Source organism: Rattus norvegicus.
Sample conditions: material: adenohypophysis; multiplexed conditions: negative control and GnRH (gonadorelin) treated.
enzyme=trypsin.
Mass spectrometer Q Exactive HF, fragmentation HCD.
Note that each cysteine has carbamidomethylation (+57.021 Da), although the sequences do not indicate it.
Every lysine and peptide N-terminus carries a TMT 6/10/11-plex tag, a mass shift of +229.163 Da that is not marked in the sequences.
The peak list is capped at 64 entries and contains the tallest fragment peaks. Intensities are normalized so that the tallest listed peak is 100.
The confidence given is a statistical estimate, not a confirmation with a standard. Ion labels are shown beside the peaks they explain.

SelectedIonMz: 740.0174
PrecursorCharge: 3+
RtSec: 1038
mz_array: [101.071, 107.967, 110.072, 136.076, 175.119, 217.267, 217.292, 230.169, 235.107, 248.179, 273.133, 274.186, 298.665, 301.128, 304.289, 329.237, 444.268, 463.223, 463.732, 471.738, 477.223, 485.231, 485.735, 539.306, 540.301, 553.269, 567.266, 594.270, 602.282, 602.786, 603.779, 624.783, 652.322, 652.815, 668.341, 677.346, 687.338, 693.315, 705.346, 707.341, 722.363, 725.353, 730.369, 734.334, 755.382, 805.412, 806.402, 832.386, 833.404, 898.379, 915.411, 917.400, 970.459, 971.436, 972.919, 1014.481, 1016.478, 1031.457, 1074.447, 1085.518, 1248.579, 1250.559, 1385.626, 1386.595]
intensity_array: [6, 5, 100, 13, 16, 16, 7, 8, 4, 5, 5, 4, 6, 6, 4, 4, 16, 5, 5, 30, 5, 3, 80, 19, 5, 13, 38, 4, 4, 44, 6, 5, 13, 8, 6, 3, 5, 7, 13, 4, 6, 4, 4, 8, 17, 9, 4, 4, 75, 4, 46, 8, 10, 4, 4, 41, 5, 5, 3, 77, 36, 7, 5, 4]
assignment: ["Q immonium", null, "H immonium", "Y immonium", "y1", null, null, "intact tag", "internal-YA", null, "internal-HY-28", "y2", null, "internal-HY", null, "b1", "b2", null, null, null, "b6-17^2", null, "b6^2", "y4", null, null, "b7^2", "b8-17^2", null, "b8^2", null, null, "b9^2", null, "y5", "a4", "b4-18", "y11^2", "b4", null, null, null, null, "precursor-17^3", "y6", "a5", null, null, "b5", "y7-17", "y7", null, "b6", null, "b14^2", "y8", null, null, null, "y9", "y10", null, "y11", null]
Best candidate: VDCTQHYAVCSEHQVR (very strong, 99%)
Monoisotopic mass: 2217.0258 Da
Bonds covered: 13 of 15
Source protein: protein disulfide-isomerase (Txndc5, A0ABK0M279)
Residues: 246-261
Organism: Rattus norvegicus
Observed mass: 2217.030 Da
Stretches of unproven order: C3-T4, H13-Q14